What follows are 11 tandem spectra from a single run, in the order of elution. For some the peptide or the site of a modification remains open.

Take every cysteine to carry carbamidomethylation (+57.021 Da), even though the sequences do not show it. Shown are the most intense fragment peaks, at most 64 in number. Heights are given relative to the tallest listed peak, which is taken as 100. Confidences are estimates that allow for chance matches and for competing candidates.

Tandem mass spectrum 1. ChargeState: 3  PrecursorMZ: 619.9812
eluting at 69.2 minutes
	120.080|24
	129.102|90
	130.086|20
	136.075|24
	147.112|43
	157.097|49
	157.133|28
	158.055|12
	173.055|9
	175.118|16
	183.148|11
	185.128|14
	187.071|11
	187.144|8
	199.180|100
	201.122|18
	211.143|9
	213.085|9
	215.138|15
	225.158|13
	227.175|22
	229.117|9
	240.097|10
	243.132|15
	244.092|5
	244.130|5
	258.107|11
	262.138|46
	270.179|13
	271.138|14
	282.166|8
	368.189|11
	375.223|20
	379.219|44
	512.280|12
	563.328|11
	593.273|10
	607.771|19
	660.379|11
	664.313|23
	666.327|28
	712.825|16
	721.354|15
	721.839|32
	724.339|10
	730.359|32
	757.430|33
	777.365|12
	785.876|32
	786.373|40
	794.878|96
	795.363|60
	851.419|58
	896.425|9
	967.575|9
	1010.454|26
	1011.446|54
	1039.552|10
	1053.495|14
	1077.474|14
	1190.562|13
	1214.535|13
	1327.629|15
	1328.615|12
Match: [+43.0058]-LIEQYELREEHIDK
ID confidence: 99%
Mods: carbamylation on the N-terminus
Precursor mass error: -2.7 ppm
Assigned peaks: 147.112: y1 +K; 262.138: y2 +D; 375.223: y3 +I; 512.280: y4 +H; 1039.552: y8; 666.327: y10 2+ +YE; 730.359: y11 2+ +Q; 794.878: y12 2+ +E; 851.419: y13 2+ +I; 157.097: b1 +[+43.0058]-L; 270.179: b2 +I; 130.086: y1-NH3; 244.130: y2-H2O; 721.354: y11-H2O 2+; 721.839: y11-NH3 2+; 785.876: y12-H2O 2+; 786.373: y12-NH3 2+; 129.102: a1; 201.122: ID-CO internal; 215.138: IE-CO internal; 229.117: ID internal; 240.097: EQ-H2O internal; 243.132: IE internal; 258.107: EQ internal; 136.075: Imm-Y

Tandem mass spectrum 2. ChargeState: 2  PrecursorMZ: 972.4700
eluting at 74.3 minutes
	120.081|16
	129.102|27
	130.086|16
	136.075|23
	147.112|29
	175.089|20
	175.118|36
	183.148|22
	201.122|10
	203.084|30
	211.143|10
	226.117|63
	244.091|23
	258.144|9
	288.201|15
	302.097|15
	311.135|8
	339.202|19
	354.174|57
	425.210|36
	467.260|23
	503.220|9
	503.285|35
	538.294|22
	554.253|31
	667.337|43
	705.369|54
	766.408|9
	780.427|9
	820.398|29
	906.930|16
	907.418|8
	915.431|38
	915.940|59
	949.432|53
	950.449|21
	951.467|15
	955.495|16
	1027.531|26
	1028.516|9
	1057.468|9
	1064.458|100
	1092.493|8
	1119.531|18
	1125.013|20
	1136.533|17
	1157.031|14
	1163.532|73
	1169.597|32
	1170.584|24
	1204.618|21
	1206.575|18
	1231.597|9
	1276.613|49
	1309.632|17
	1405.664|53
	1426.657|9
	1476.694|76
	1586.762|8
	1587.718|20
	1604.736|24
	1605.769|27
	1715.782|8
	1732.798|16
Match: IPQQAELVDEDAMSQIR selected as M+1
ID confidence: 90%
Mods: none
Assigned peaks: 175.118: y1 +R; 288.201: y2 +I; 503.285: y4 +SQ; 705.369: y6 +AM; 820.398: y7 +D; 949.432: y8 +E; 1064.458: y9 +D; 1163.532: y10 +V; 1276.613: y11 +L; 1405.664: y12 +E; 1476.694: y13 +A; 1604.736: y14 +Q; 1732.798: y15 +Q; 915.431: y16 2+ +P; 211.143: b2 +IP; 339.202: b3 +Q; 467.260: b4 +Q; 538.294: b5 +A; 667.337: b6 +E; 780.427: b7 +L; 1309.632: b12; 1586.762: y14-H2O; 1587.718: y14-NH3; 1715.782: y15-NH3; 906.930: y16-NH3 2+; 183.148: a2; 175.089: AM-CO internal; 203.084: AM internal; 226.117: PQ internal; 354.174: PQQ internal; 425.210: PQQA internal; 554.253: PQQAE internal; 915.940: y16 2+ isotope

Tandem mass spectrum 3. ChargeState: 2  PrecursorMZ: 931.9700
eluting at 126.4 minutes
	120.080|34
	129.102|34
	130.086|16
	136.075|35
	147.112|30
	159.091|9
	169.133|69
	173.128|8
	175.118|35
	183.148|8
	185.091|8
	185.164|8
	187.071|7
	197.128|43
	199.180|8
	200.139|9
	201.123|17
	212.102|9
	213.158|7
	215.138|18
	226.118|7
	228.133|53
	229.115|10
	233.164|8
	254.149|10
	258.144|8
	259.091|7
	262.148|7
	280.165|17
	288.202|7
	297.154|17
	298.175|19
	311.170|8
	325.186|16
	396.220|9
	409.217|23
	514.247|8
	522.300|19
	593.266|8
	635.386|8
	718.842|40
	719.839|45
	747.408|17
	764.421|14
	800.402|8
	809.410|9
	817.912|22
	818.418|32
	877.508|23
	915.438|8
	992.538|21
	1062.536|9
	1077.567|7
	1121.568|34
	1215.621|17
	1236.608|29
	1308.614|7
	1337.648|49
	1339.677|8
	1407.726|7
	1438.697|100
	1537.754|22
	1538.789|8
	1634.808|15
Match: LNPVTTDEDLEIIFSR selected as M+1
ID confidence: 85%
Could also be: LN[+0.9840]PVTTDEDLEIIFSR (prob. 5%)
A deamidated peptide is hard to tell from a heavier isotope of the unmodified one.
Mods: none
Assigned peaks (best match): 175.118: y1 +R; 262.148: y2 +S; 409.217: y3 +F; 522.300: y4 +I; 635.386: y5 +I; 764.421: y6 +E; 877.508: y7 +L; 992.538: y8 +D; 1121.568: y9 +E; 1236.608: y10 +D; 1337.648: y11 +T; 1438.697: y12 +T; 1537.754: y13 +V; 1634.808: y14 +P; 817.912: y14 2+; 228.133: b2 +LN; 325.186: b3 +P; 747.408: y6-NH3; 809.410: y14-NH3 2+; 200.139: a2; 169.133: PV-CO internal; 173.128: VT-CO internal; 197.128: PV internal; 201.123: VT internal; 212.102: NP internal; 229.115: DL internal; 280.165: PVT-H2O internal; 298.175: PVT internal; 311.170: NPV internal; 514.247: PVTTD internal; 120.080: Imm-F; 818.418: y14 2+ isotope

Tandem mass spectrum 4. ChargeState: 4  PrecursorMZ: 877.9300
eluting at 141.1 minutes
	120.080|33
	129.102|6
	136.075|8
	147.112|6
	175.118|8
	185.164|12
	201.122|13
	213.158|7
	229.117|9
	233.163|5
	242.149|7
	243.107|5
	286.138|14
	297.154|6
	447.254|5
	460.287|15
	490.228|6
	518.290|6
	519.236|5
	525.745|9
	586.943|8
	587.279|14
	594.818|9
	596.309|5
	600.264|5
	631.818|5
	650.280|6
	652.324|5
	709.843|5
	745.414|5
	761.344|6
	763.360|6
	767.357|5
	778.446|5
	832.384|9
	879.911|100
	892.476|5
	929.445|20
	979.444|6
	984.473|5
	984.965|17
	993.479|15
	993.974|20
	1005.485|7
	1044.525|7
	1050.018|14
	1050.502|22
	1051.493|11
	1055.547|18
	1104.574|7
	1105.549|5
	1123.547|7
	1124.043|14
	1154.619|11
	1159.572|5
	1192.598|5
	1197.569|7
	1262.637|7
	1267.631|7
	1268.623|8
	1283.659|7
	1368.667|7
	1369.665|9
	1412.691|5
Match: VLPAQATEYAFAFIQ[+0.9840]VPQDDDARTDAVDSVVR
ID confidence: 95%
Mods: deamidation on Q15
Precursor mass error: -7.1 ppm
Assigned peaks: 175.118: y1 +R; 460.287: y4 +SVV; 745.414: y7 +AVD; 594.818: y11 2+; 652.324: y12 2+ +D; 709.843: y13 2+ +D; 767.357: y14 2+ +D; 879.911: y16 2+ +PQ; 586.943: y16 3+; 929.445: y17 2+ +V; 993.974: y18 2+ +Q[+0.9840]; 1050.502: y19 2+ +I; 1124.043: y20 2+ +F; 1159.572: y21 2+ +A; 1268.623: y23 2+ +AF; 213.158: b2 +VL; 1044.525: b10; 1262.637: b12 +FA; 984.965: y18-H2O 2+; 185.164: a2; 201.122: Q[+0.9840]V-CO internal; 229.117: Q[+0.9840]V internal; 286.138: DAV internal; 297.154: PAQ internal; 120.080: Imm-F; 136.075: Imm-Y; 587.279: y16 3+ isotope

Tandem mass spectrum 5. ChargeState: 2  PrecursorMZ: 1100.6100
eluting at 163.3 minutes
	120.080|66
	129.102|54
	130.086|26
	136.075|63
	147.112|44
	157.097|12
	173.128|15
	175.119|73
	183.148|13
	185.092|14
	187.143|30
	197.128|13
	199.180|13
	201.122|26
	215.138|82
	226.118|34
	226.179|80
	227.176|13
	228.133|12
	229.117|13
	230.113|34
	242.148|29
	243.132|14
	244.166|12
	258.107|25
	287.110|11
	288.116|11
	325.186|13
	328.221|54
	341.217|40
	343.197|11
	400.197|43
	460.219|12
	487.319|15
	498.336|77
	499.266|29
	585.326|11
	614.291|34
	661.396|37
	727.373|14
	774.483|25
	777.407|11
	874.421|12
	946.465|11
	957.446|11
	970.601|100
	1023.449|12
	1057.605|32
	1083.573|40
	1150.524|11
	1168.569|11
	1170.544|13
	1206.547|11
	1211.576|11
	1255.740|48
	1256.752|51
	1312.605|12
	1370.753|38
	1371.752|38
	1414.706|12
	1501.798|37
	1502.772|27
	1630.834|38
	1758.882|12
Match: TLIIQEMDGVEPVLYPLLR selected as M+1
ID confidence: 90%
Mods: none
Assigned peaks: 175.119: y1 +R; 498.336: y4 +PLL; 661.396: y5 +Y; 774.483: y6 +L; 970.601: y8 +PV; 1255.740: y11 +GVE; 1370.753: y12 +D; 1501.798: y13 +M; 1630.834: y14 +E; 1758.882: y15 +Q; 215.138: b2 +TL; 328.221: b3 +I; 197.128: b2-H2O; 1211.576: b11-H2O; 187.143: a2; 136.075: Imm-Y; 1256.752: y11 isotope; 1371.752: y12 isotope

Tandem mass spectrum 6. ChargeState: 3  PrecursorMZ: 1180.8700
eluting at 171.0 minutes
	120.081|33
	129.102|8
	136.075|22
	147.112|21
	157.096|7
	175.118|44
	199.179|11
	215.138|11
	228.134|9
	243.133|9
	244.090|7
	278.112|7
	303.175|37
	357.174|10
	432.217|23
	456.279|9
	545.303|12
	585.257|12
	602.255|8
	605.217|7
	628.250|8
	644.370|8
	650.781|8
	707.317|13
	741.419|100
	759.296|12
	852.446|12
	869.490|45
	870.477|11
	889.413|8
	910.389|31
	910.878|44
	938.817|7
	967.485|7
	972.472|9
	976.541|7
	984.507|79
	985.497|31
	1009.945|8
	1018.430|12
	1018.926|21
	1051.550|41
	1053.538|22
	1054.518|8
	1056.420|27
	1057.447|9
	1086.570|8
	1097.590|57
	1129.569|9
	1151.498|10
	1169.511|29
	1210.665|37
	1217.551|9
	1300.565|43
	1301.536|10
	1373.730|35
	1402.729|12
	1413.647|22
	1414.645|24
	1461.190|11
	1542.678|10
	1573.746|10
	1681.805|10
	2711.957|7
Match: MPGQTEDPAELMLEN[+0.9840]YDTMYLLDQPVLEQR
ID confidence: 75%
Could also be: MPGQTEDPAELMLENYDTMYLLDQPVLEQR selected as M+1 (prob. 20%)
A deamidated peptide is hard to tell from a heavier isotope of the unmodified one.
Assigned peaks (best match): 175.118: y1 +R; 303.175: y2 +Q; 432.217: y3 +E; 545.303: y4 +L; 644.370: y5 +V; 741.419: y6 +P; 869.490: y7 +Q; 984.507: y8 +D; 1097.590: y9 +L; 1210.665: y10 +L; 1373.730: y11 +Y; 759.296: b7; 1056.420: b10 +PAE; 1169.511: b11 +L; 1300.565: b12 +M; 1413.647: b13 +L; 1542.678: b14 +E; 852.446: y7-NH3; 967.485: y8-NH3; 1151.498: b11-H2O; 215.138: EL-CO internal; 243.133: EL internal; 244.090: DQ internal; 357.174: LDQ internal; 136.075: Imm-Y; 1414.645: b13 isotope

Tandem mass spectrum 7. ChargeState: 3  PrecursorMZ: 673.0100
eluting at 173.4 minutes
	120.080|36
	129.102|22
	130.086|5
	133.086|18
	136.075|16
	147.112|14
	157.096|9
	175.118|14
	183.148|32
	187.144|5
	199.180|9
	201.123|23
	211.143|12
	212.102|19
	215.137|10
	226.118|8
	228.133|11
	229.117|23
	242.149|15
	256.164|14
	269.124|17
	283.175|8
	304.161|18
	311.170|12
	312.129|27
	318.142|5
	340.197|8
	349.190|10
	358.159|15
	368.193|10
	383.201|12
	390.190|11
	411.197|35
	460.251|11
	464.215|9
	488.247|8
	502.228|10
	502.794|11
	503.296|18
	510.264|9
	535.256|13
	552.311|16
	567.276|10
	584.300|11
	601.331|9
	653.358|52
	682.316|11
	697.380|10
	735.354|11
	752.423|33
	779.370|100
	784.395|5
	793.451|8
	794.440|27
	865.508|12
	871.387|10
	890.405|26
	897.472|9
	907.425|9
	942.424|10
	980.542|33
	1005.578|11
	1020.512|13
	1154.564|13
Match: [+43.0058]-GPNVVGPYGLLQPFADAMK
ID confidence: 99%
Mods: carbamylation on the N-terminus
Precursor mass error: -2.8 ppm
Assigned peaks: 147.112: y1 +K; 349.190: y3 +AM; 464.215: y4 +D; 535.256: y5 +A; 682.316: y6 +F; 779.370: y7 +P; 390.190: y7 2+; 907.425: y8 +Q; 1020.512: y9 +L; 312.129: b3 +[+43.0058]-GPN; 411.197: b4 +V; 510.264: b5 +V; 129.102: y1-H2O; 130.086: y1-NH3; 890.405: y8-NH3; 383.201: a4; 256.164: VVG internal; 311.170: PNV internal; 318.142: GPY internal; 502.228: PFADA internal; 120.080: Imm-F; 136.075: Imm-Y

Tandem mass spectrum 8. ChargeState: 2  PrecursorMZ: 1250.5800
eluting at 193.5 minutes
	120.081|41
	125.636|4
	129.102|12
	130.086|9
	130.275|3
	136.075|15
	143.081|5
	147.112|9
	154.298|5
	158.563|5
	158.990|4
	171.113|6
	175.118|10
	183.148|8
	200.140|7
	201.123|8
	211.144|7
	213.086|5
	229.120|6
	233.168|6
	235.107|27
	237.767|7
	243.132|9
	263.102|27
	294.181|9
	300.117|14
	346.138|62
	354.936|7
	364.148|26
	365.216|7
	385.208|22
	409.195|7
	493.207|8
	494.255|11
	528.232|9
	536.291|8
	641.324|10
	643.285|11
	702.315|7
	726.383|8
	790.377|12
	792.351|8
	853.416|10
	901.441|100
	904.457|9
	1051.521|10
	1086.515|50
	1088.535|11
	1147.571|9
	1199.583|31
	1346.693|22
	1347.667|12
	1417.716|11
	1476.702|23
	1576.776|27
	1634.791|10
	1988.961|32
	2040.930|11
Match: DFTFPSDITEFLGQPYFEAFK selected as M+1
ID confidence: 90%
Mods: none
Assigned peaks: 147.112: y1 +K; 294.181: y2 +F; 365.216: y3 +A; 494.255: y4 +E; 641.324: y5 +F; 901.441: y7 +PY; 1086.515: y9 +GQ; 1346.693: y11 +FL; 1576.776: y13 +TE; 1988.961: y17; 263.102: b2 +DF; 364.148: b3 +T; 129.102: y1-H2O; 130.086: y1-NH3; 346.138: b3-H2O; 493.207: b4-H2O; 235.107: a2; 171.113: LG internal; 300.117: PSD internal; 120.081: Imm-F; 136.075: Imm-Y

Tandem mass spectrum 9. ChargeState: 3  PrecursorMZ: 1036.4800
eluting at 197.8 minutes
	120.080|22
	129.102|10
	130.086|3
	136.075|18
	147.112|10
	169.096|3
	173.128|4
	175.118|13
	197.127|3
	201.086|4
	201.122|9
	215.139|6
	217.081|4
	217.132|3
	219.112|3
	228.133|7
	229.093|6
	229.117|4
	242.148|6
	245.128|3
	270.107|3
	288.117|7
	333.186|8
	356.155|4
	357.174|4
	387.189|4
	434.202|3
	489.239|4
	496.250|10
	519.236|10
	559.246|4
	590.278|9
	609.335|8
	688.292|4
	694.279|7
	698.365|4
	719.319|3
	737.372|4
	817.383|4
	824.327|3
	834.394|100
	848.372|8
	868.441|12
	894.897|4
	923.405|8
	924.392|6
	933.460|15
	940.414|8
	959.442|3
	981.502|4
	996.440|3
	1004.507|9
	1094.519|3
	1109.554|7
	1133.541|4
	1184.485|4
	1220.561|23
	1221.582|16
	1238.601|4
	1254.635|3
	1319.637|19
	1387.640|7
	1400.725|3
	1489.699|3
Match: FANTMEFVEDYLNNVVSEAVPFANEEK selected as M+1
ID confidence: 85%
Mods: none
Assigned peaks: 147.112: y1 +K; 519.236: y4 +NEE; 590.278: y5 +A; 834.394: y7 +PF; 933.460: y8 +V; 1004.507: y9 +A; 1133.541: y10 +E; 1220.561: y11 +S; 1319.637: y12 +V; 1387.640: y24 2+; 219.112: b2 +FA; 434.202: b4 +NT; 694.279: b6 +ME; 940.414: b8 +FV; 1184.485: b10 +ED; 129.102: y1-H2O; 130.086: y1-NH3; 387.189: y3-H2O; 719.319: y6-H2O; 817.383: y7-NH3; 1400.725: y13-H2O; 824.327: b7-NH3; 923.405: b8-NH3; 197.127: VP internal; 201.086: EA internal; 201.122: VE-CO internal; 217.081: SE internal; 217.132: PF-CO internal; 228.133: LN internal; 229.093: NN internal; 229.117: VE internal; 245.128: PF internal; 270.107: SEA-H2O internal; 288.117: SEA internal; 559.246: PFANE internal; 688.292: PFANEE internal; 120.080: Imm-F; 136.075: Imm-Y

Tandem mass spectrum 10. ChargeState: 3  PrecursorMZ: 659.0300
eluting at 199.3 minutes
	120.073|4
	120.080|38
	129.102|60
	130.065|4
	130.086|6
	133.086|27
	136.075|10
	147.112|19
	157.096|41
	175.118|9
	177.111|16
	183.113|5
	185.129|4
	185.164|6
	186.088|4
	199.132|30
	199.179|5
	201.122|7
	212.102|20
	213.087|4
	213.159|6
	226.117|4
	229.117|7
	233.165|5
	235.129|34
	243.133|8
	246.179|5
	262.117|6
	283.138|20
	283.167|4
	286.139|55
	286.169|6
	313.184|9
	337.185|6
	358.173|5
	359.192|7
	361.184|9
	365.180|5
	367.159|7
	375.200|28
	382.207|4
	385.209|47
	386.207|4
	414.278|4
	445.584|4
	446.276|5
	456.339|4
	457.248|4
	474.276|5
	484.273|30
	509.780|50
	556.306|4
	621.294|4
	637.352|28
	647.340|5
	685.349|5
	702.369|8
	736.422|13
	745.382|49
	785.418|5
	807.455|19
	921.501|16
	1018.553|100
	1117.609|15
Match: [+43.0058]-IEVVNFLVPNAVYDIVK
ID confidence: 99%
Mods: carbamylation on the N-terminus
Precursor mass error: -7.3 ppm
Assigned peaks: 147.112: y1 +K; 246.179: y2 +V; 637.352: y5 +YDI; 736.422: y6 +V; 807.455: y7 +A; 921.501: y8 +N; 1018.553: y9 +P; 509.780: y9 2+; 157.096: b1 +[+43.0058]-I; 286.139: b2 +E; 385.209: b3 +V; 484.273: b4 +V; 745.382: b6 +NF; 130.086: y1-NH3; 129.102: a1; 185.164: LV-CO internal; 186.088: NA internal; 201.122: EV-CO internal; 212.102: PN internal; 213.159: LV internal; 229.117: EV internal; 262.117: NF internal; 283.138: PNA internal; 313.184: VVN internal; 361.184: VNF internal; 375.200: NFL internal; 382.207: VPNA internal; 120.080: Imm-F; 136.075: Imm-Y

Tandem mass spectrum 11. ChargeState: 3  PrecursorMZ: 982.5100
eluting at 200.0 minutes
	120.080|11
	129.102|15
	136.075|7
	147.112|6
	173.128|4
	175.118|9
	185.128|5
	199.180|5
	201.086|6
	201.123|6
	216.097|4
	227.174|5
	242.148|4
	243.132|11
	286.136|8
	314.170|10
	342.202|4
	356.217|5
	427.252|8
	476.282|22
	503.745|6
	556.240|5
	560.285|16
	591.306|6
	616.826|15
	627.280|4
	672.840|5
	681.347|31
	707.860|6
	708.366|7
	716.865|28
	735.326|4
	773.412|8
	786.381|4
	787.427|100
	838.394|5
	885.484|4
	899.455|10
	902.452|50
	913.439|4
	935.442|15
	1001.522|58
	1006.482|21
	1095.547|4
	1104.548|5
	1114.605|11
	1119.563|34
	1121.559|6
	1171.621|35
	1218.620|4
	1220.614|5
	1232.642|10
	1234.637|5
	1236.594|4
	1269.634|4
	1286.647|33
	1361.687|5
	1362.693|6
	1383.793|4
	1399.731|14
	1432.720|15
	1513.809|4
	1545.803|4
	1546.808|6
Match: KFESQDTVALLEAILDGIVDPVDSTLR selected as M+1
ID confidence: 90%
Mods: none
Assigned peaks: 175.118: y1 +R; 476.282: y4 +STL; 591.306: y5 +D; 787.427: y7 +PV; 902.452: y8 +D; 1001.522: y9 +V; 1114.605: y10 +I; 1171.621: y11 +G; 1286.647: y12 +D; 1399.731: y13 +L; 735.326: b6; 935.442: b8 +TV; 1006.482: b9 +A; 503.745: b9 2+; 1119.563: b10 +L; 560.285: b10 2+; 1232.642: b11 +L; 616.826: b11 2+; 1361.687: b12 +E; 681.347: b12 2+; 1432.720: b13 +A; 716.865: b13 2+; 1545.803: b14 +I; 773.412: b14 2+; 1269.634: y12-NH3; 672.840: b12-NH3 2+; 707.860: b13-H2O 2+; 173.128: TV-CO internal; 185.128: AL internal; 199.180: LL-CO internal; 201.086: EA internal; 201.123: TV internal; 216.097: SQ internal; 227.174: LL internal; 243.132: LE internal; 286.136: LDG internal; 314.170: LEA internal; 342.202: ILD internal; 356.217: LLE internal; 427.252: ALLE internal; 120.080: Imm-F; 708.366: b13-H2O 2+ isotope; 1362.693: b12 isotope; 1546.808: b14 isotope

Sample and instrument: Sample: Homo sapiens. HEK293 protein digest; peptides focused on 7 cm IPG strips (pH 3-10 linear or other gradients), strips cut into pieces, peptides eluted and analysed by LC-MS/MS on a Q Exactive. Recorded for this sample: run type: fraction series; strain: HEK293; material: cells; dose: 1 mg peptide; fraction: 01. Proteins were subjected to digestion with trypsin. Dissociation method: HCD.